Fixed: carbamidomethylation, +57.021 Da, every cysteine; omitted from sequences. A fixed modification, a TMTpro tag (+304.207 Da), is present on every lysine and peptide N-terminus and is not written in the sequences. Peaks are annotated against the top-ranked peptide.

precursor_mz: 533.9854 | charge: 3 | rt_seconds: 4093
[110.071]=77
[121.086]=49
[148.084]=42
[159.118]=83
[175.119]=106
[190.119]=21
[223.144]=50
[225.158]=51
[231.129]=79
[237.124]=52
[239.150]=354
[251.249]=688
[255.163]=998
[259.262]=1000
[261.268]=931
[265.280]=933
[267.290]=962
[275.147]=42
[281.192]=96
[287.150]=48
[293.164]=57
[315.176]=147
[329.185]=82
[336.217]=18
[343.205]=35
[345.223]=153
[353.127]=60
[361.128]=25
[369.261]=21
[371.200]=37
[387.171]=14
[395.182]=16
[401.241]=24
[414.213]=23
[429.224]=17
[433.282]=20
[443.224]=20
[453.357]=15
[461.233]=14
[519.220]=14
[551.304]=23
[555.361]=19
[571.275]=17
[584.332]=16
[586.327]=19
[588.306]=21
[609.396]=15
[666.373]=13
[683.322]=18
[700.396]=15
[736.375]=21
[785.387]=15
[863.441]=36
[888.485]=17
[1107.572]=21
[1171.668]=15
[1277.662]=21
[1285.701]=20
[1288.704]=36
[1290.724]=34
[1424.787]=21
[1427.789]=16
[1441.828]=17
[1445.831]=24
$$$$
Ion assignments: 175.12 (y1) | 345.22 (y3) | 369.26 (b1^2) | 443.22 (y4-NH3) | 571.28 (y5-NH3) | 588.31 (y5) | 863.44 (y7)
Top candidate: KQFQDLGR 90%
Molecular formula: C59[13C]14H120N16[15N]4O19 | Theoretical neutral mass: 1598.9390 Da | Precursor mass error: -2.9 ppm | Precursor neutral mass: 1598.934 Da

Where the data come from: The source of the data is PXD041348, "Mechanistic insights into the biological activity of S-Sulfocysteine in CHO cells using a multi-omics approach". Sample origin: Cricetulus griseus. Experimental condition: run type: fraction series; strain: CHO-K1 GS; material: cells; extract: tryptic peptides, high pH reversed-phase fraction; fraction: fraction 4. Cleaved with trypsin. Spectra from timsTOF Pro.